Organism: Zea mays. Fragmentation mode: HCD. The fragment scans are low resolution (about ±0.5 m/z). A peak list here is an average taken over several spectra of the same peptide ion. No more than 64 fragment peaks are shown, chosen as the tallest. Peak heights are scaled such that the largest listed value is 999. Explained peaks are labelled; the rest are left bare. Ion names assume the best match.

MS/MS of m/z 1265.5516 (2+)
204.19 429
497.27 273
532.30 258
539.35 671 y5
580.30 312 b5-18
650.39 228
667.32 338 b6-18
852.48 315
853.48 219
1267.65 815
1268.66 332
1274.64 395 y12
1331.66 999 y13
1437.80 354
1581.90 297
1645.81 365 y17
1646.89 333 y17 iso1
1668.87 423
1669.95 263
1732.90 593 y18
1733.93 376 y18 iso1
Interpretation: TFSDM(ox)SISGSGLGGLSTDM(ox)DSFASK
Est. probability: 0.60